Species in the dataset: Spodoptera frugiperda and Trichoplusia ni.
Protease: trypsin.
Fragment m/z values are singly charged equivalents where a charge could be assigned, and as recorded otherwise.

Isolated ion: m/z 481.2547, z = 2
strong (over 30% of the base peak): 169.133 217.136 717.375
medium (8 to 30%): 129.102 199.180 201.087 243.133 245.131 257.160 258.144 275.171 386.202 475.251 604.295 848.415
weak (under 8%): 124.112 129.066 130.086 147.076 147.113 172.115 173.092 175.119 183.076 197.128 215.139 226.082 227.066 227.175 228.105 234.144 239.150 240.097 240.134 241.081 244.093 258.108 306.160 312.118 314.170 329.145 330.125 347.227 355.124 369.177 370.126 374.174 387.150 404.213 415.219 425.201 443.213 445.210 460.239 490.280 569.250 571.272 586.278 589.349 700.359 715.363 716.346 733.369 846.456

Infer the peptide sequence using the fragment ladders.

With m/z 481.2547 and charge 2+, the precursor has a neutral mass of 960.495 Da.

Take water plus a proton (19.018) as the start and read the y series from the C-terminus:
y1 147.113: +128.095 = K
y2 275.171: +128.058 = Q
y3 404.213: +129.042 = E
y4 475.251: +71.038 = A
y5 604.295: +129.044 = E
y6 717.375: +113.080 = L/I
y7 848.415: +131.040 = M
Subtracting the last y ion from MH+: 113.09 = L/I

Peptide match LMLEAEQK; calc. mass 960.495 Da. Caveat: nothing in these steps tells L from I.

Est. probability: 99%
Peak assignments:
147.11 → y1
275.17 → y2
404.21 → y3
475.25 → y4
604.30 → y5
717.38 → y6
848.42 → y7
245.13 → b2
129.10 → y1-H2O
130.09 → y1-NH3
257.16 → y2-H2O
258.14 → y2-NH3
386.20 → y3-H2O
586.28 → y5-H2O
217.14 → a2
173.09 → int(EA-CO)
183.08 → int(EA-H2O)
201.09 → int(EA)
215.14 → int(LE-CO)
240.10 → int(EQ-H2O)
243.13 → int(LE)
258.11 → int(EQ)
314.17 → int(LEA)
329.15 → int(AEQ)
374.17 → int(MLE)
443.21 → int(LEAE)
445.21 → int(MLEA)